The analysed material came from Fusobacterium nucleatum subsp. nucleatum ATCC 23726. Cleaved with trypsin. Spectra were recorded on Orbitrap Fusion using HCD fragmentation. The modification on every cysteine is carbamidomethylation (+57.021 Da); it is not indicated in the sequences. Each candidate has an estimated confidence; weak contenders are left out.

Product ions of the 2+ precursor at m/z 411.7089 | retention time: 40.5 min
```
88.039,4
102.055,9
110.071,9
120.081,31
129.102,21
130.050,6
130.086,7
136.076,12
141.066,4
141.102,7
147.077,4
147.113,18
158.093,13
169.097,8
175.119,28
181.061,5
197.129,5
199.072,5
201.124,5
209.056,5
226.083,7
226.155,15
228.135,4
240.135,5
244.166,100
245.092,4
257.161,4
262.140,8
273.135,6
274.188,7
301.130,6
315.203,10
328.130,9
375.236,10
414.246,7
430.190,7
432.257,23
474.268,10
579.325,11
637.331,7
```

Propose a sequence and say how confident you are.
ENFGTVR (confident)

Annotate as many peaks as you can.
175.119 y1, 274.188 y2, 375.236 y3, 432.257 y4, 579.325 y5, 158.093 y1-NH3, 257.161 y2-NH3, 414.246 y4-H2O, 226.083 b2-H2O, 102.055 a1, 120.081 immonium F

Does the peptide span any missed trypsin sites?
No missed sites.

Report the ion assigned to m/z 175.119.
Peak at m/z 175.119, assigned y1: the last residue (R), charge 1+.

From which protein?
RelA/SpoT domain protein (HMPREF0397_1601, D5REG6), residues 239 to 245.